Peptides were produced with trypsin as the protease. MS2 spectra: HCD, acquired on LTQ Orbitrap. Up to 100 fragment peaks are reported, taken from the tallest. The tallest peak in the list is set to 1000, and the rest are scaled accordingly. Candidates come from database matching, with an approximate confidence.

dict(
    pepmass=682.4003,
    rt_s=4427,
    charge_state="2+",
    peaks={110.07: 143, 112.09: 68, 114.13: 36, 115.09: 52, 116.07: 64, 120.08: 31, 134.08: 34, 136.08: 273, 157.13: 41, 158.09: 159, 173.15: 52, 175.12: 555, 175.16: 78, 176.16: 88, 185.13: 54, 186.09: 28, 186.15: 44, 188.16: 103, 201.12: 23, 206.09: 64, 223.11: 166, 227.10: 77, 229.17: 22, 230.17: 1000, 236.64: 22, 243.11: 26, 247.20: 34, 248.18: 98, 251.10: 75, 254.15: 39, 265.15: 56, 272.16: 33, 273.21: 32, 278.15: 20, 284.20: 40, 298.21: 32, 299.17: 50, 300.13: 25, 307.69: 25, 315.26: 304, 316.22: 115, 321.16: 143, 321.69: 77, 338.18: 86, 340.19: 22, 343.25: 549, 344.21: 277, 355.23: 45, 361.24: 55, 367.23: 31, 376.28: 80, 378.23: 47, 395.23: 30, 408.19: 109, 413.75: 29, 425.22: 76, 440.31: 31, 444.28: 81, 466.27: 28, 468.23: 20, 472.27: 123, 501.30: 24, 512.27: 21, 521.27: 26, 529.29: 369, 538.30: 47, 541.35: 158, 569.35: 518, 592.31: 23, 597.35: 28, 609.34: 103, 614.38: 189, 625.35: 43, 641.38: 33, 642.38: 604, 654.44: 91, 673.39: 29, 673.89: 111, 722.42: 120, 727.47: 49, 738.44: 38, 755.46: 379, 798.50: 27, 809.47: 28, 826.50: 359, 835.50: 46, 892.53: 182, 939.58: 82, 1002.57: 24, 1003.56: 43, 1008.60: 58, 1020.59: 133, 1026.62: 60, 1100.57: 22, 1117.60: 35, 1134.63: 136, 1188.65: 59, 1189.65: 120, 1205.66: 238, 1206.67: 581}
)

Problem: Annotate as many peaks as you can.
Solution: 175.12 = y1 +R; 338.18 = y2 +Y; 425.22 = y3 +S; 538.30 = y4 +L; 609.34 = y5 +A; 722.42 = y6 +I; 835.50 = y7 +I; 892.53 = y8 +G; 1020.59 = y9 +Q; 344.21 = b1 +[TMT6plex]-N; 472.27 = b2 +Q; 529.29 = b3 +G; 642.38 = b4 +I; 755.46 = b5 +I; 826.50 = b6 +A; 939.58 = b7 +L; 1026.62 = b8 +S; 158.09 = y1-NH3; 321.16 = y2-NH3; 408.19 = y3-NH3; 521.27 = y4-NH3; 592.31 = y5-NH3; 1002.57 = y9-H2O; 1003.56 = y9-NH3; 512.27 = b3-NH3; 625.35 = b4-NH3; 738.44 = b5-NH3; 809.47 = b6-NH3; 1008.60 = b8-H2O; 316.22 = a1; 444.28 = a2; 501.30 = a3; 614.38 = a4; 727.47 = a5; 673.39 = precursor-H2O++; 673.89 = precursor-NH3++; 157.13 = internal IA-CO; 185.13 = internal IA; 186.09 = internal QG; 201.12 = internal LS; 223.11 = internal SY-CO; 251.10 = internal SY; 254.15 = internal ALS-H2O; 272.16 = internal ALS; 284.20 = internal GII; 298.21 = internal IIA; 299.17 = internal QGI; 355.23 = internal GIIA; 112.09 = imm. R-NH3; 136.08 = imm. Y; 230.17 = intact tag

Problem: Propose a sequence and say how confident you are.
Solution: [TMT6plex]-NQGIIALSYR
Match confidence: 0.99
Other possibilities: nothing close

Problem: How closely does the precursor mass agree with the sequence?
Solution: Calculation gives m/z 682.3984, hence an error of +2.8 ppm.

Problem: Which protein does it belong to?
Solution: Non-structural maintenance of chromosomes element 4 homolog A (NSMCE4A, Q9NXX6), residues 349 to 358.